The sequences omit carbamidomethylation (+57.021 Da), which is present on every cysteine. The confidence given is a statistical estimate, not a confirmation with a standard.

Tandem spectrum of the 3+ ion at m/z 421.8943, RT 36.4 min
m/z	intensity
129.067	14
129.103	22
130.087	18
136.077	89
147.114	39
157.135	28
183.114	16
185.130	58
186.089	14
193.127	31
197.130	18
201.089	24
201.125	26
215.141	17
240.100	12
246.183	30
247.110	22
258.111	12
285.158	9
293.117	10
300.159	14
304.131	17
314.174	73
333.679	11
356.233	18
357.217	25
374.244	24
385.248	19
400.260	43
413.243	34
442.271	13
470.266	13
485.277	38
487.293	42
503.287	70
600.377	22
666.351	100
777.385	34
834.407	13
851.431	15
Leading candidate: LAEVGQYEQVK (0.99)
Modifications: none; Molecular formula: C56H90N14O19; Error: +8.2 ppm; Bonds covered: 9 of 10
Assignments:
129.067	14	?
129.103	22	y1-H2O
130.087	18	y1-NH3
136.077	89	imm(Y)
147.114	39	y1
157.135	28	a2
183.114	16	?
185.130	58	b2
186.089	14	internal GQ
193.127	31	?
197.130	18	?
201.089	24	internal AE
201.125	26	?
215.141	17	?
240.100	12	internal EQ-H2O
246.183	30	y2
247.110	22	?
258.111	12	internal EQ
285.158	9	internal VGQ
293.117	10	internal YE
300.159	14	internal AEV
304.131	17	?
314.174	73	b3
333.679	11	y5++
356.233	18	y3-H2O
357.217	25	y3-NH3
374.244	24	y3
385.248	19	a4
400.260	43	?
413.243	34	b4
442.271	13	a5
470.266	13	b5
485.277	38	y4-H2O
487.293	42	?
503.287	70	y4
600.377	22	?
666.351	100	y5
777.385	34	y6-NH3
834.407	13	y7-NH3
851.431	15	y7

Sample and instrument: The sample was prepared from Homo sapiens. Digestion: trypsin. Fragmented using HCD.